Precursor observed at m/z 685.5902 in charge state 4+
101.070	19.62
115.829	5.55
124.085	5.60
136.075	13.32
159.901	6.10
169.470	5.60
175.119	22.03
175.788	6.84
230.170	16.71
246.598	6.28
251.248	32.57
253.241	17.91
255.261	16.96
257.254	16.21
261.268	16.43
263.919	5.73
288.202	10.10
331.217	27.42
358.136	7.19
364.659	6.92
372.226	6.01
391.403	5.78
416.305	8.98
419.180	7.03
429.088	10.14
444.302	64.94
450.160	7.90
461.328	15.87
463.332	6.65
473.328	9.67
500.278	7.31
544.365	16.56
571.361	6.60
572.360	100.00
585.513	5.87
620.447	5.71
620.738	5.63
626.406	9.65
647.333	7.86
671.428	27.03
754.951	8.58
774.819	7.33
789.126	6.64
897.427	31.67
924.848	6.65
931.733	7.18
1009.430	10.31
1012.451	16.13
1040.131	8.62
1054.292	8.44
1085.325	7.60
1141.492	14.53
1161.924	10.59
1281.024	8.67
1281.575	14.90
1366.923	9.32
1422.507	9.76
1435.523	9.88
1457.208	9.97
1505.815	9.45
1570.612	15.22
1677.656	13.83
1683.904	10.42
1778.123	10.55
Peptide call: [TMT6plex]-TLQVQNDQASQREDSYEETIR
Match probability: 0.99
Mods: a TMT 6/10/11-plex tag on the N-terminus
Formula: C110[13C]4H184N33[15N]O44
Calculated monoisotopic mass: 2738.3310 Da
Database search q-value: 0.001
Peaks accounted for:
175.12	y1+
288.20	y2+
647.33	y5+
897.43	y7+
1012.45	y8+
1141.49	y9+
331.22	b1+
444.30	b2+
572.36	b3+
671.43	b4+
372.23	y3-NH3+
500.28	y4-H2O+
416.31	a2+
544.37	a3+
358.14	internal QND
101.07	imm(Q)
136.08	imm(Y)
230.17	whole tag

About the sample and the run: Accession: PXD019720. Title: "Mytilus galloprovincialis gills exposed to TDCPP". The sample comes from Mytilus galloprovincialis. Cleavage enzyme: trypsin. The instrument was LTQ Orbitrap Elite.